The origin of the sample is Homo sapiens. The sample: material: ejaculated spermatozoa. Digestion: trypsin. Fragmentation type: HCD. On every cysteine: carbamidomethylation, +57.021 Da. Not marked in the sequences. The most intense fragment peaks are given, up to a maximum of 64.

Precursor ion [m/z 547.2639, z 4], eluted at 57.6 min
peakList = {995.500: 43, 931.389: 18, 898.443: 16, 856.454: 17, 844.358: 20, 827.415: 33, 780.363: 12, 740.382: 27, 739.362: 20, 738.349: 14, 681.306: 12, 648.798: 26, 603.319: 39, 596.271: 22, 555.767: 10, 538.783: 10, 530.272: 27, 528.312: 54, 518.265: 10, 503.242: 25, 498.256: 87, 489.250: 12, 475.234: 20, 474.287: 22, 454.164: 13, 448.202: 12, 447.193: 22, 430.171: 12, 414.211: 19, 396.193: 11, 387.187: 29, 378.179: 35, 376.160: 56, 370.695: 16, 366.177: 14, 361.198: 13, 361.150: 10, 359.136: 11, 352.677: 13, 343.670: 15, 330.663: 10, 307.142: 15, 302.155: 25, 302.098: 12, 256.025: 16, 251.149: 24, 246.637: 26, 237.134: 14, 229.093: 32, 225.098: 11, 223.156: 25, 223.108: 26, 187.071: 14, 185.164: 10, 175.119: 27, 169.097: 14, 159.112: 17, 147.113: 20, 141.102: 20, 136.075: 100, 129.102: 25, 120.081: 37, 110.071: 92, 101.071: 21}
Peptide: HISHQTSVN[+0.9840]ADPASHEIWR - very high
Formula: C94H140N30O31
Monoisotopic mass: 2185.0301 Da
Bonds covered: 16 of 18
Precursor neutral mass: 2185.026 Da
Order not shown by the fragments: H1-I2, S3-H4
Marked peaks: 175.119 y1 | 361.198 y2 | 474.287 y3 | 603.319 y4 | 740.382 y5 | 370.695 y5^2+ | 827.415 y6 | 414.211 y6^2+ | 898.443 y7 | 995.500 y8 | 498.256 y8^2+ | 555.767 y9^2+ | 648.798 y11^2+ | 251.149 b2 | 475.234 b4 | 302.155 b5^2+ | 352.677 b6^2+ | 396.193 b7^2+ | 503.242 b9^2+ | 596.271 b11^2+ | 489.250 y8-18^2+ | 343.670 b6-18^2+ | 387.187 b7-18^2+ | 223.156 a2 | 141.102 internal PA-28 | 169.097 internal PA | 187.071 internal N[+0.9840]A | 225.098 internal SH | 302.098 internal N[+0.9840]AD | 101.071 imm(Q) | 110.071 imm(H)